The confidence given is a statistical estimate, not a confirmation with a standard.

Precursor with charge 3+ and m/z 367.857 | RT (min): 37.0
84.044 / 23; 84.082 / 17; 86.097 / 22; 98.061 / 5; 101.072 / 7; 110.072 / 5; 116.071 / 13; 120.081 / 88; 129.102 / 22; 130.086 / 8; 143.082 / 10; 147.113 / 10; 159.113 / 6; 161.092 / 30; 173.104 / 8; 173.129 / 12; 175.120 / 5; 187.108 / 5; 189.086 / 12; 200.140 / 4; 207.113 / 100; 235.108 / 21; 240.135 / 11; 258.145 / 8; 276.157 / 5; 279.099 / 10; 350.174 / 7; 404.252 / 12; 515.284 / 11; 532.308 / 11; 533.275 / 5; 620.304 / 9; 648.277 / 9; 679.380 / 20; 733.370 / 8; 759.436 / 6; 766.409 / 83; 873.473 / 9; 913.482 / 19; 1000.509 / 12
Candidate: TSFSFQKEK
Match confidence: 99%
Modifications: none | Molecular formula: C50H76N12O16 | Share of listed intensity explained: 76% | Cleavages seen: 8 of 8 | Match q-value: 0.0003 | Source protein: Target of rapamycin complex 2 subunit MAPKAP1 (MAPKAP1, Q9BPZ7) | Species: Homo sapiens | Precursor neutral mass: 1100.549 Da
Peaks accounted for: 147.113 -> y1, 276.157 -> y2, 404.252 -> y3, 532.308 -> y4, 679.380 -> y5, 766.409 -> y6, 913.482 -> y7, 1000.509 -> y8, 189.086 -> b2, 129.102 -> y1-H2O, 130.086 -> y1-NH3, 258.145 -> y2-H2O, 515.284 -> y4-NH3, 161.092 -> a2, 207.113 -> internal SF-CO, 235.108 -> internal SF, 533.275 -> internal FQKE, 84.044 -> imm E-H2O, 84.082 -> imm K-NH3, 101.072 -> imm Q, 120.081 -> imm F

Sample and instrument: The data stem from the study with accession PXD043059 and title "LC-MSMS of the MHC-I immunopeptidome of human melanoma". Source organism: Homo sapiens. Recorded for this sample: extract: MHC class I immunoprecipitated peptides. Digestion enzyme: none used. The mass spectrometer was orbitrap.